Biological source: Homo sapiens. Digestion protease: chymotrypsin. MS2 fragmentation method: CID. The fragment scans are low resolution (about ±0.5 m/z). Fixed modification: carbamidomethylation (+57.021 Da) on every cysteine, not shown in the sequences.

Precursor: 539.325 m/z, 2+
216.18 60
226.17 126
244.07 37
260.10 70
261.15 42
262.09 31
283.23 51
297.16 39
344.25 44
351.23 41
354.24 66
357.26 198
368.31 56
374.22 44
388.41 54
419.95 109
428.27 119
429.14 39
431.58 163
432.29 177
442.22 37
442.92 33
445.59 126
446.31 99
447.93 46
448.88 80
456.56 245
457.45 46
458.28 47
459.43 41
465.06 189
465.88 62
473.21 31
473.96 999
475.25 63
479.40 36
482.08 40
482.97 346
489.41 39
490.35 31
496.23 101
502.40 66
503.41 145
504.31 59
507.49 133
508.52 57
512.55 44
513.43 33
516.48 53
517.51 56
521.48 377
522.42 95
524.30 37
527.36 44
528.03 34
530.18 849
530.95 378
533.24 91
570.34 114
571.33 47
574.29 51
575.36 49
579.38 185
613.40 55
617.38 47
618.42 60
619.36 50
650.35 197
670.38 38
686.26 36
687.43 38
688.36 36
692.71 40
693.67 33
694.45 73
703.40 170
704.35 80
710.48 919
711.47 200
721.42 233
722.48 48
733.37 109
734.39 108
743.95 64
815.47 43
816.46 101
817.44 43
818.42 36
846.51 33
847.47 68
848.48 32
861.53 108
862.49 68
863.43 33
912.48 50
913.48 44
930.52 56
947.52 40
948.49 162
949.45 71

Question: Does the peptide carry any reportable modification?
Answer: Yes. What should be reported: cyclisation to pyroglutamate on the N-terminus.

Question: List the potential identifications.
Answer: [-17.0265]-QQKPGKAPKL
Match confidence: secure

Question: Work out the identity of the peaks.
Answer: 260.10 -> y2 | 351.23 -> b3-NH3 | 357.26 -> y3 | 419.95 -> y8^2+ | 428.27 -> y4 | 429.14 -> y4 isotope | 473.96 -> b9^2+ | 530.18 -> precursor-H2O^2+ | 613.40 -> y6 | 650.35 -> b6 | 703.40 -> b7-H2O | 710.48 -> y7 | 711.47 -> y7 isotope | 721.42 -> b7 | 722.48 -> b7 isotope

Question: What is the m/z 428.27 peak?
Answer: The peak at m/z 428.27 comes from y4, that is, the last 4 residues (APKL), charge 1+.

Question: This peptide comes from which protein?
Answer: Immunoglobulin kappa light chain (P0DOX7), residues 37 to 46; it is shared, with other genes numbering 9.